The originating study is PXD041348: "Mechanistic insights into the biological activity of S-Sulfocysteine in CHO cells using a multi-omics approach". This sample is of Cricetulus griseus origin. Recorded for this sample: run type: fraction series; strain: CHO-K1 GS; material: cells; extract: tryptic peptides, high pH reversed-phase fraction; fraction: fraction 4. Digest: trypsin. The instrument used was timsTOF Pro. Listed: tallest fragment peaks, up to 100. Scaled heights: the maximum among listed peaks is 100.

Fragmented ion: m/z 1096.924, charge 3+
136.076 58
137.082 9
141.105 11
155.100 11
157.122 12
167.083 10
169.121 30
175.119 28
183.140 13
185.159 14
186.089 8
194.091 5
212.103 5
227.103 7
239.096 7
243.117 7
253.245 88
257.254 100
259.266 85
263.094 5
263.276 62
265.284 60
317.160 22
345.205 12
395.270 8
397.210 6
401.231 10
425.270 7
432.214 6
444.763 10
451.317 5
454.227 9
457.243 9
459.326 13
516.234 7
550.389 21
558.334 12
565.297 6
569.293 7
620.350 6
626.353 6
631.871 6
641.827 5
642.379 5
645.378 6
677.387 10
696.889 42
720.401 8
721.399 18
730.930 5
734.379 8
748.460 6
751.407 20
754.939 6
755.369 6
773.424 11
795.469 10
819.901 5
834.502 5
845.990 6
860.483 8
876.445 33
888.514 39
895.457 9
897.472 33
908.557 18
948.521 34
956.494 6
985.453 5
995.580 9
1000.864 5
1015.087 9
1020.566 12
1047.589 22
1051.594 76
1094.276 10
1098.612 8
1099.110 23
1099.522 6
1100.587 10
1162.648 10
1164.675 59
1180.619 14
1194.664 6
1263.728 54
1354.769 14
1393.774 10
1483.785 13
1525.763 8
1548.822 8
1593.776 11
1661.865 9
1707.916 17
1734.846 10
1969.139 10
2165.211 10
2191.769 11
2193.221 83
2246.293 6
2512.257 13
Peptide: (tmtpro)-DLSQMTSITQNDIISTLQSLNMVK(tmtpro) (90%)
Calculated mass: 3287.7602 Da
Intensity explained: 5%
Measured neutral mass: 3287.750 Da
Residues whose order the peaks leave open: D1-S3, Q4-I8, T9-Q18, N21-M22
Peak annotations:
y1	451.317
y2	550.389
b3	620.350
y4	795.469
y5	908.557
y6	995.580
b8	1180.619
b13-NH3	1734.846